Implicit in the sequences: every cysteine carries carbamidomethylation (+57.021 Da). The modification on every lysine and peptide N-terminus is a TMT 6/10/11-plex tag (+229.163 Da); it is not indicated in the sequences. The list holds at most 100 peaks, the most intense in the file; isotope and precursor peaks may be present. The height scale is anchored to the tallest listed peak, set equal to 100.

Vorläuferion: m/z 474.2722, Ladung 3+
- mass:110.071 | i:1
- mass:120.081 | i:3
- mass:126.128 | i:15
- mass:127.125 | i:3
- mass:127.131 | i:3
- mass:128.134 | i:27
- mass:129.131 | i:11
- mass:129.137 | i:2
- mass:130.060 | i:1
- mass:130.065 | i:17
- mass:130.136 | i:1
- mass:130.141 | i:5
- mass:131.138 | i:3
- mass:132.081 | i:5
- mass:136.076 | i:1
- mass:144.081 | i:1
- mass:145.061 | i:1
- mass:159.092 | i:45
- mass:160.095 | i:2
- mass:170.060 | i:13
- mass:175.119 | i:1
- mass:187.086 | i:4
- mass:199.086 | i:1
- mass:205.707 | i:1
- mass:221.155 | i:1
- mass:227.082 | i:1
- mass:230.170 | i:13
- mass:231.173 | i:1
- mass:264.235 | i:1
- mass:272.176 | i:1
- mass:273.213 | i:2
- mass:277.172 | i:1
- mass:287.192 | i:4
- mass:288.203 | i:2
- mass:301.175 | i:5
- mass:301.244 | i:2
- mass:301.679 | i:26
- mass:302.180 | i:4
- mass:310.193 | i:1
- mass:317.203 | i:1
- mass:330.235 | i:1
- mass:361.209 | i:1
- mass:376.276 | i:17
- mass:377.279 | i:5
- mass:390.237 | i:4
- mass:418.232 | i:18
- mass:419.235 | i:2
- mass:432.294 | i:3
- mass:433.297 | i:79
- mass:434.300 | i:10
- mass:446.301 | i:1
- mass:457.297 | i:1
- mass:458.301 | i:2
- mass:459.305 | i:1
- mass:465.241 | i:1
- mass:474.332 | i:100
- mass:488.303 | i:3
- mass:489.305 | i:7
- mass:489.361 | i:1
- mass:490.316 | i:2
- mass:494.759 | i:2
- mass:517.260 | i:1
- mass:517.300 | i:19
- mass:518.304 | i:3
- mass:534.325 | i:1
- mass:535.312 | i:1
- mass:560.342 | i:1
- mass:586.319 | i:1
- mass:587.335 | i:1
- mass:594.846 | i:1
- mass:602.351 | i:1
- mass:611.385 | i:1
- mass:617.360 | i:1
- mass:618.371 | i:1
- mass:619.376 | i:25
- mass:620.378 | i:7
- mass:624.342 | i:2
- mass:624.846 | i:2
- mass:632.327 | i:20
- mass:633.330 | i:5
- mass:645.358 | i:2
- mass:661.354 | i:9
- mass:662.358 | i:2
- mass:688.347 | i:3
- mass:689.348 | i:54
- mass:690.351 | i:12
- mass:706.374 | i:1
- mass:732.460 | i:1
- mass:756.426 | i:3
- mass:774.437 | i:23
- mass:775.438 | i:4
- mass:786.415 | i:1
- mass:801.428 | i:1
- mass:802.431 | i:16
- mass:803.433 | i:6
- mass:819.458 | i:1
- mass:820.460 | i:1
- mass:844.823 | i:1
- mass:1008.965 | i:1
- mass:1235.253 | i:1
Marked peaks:
376.276	y1
433.297	y2
619.376	y3
310.193	y3^2+
732.460	y4
287.192	b1
418.232	b2
517.300	b3
632.327	b4
689.348	b5
802.431	b6
602.351	y3-17
301.679	y3-17^2+
390.237	a2
489.305	a3
661.354	a5
774.437	a6
159.092	imm(W)
230.170	whole tag
126.128	tag reporter
127.125	tag reporter
127.131	tag reporter
128.134	tag reporter
129.131	tag reporter
129.137	tag reporter
130.136	tag reporter
130.141	tag reporter
131.138	tag reporter
160.095	imm(W) 13C
231.173	whole tag 13C
302.180	y3-17^2+ 13C
377.279	y1 13C
419.235	b2 13C
434.300	y2 13C
518.304	b3 13C
620.378	y3 13C
633.330	b4 13C
662.358	a5 13C
690.351	b5 13C
775.438	a6 13C
803.433	b6 13C
Peptide: GMVN(deam)GLWGK
Confidence: high, 99%
Formula: C59[13C]8H107N13[15N]2O16S; Precursor mass error: -0.2 ppm; Share of listed intensity explained: 70%; Bonds covered: 8 of 8; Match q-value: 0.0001; Taxon: Felis catus; Neutral mass: 1419.795 Da

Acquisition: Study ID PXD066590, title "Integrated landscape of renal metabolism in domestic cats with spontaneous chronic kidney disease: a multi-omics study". Sample species: Felis catus. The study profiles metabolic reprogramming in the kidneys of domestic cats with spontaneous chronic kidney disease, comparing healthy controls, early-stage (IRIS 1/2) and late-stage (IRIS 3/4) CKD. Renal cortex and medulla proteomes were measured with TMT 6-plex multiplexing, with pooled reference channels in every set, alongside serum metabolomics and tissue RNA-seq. The sample: material: kidney medulla. Proteins were subjected to digestion with trypsin. The instrument used was Orbitrap Fusion Lumos.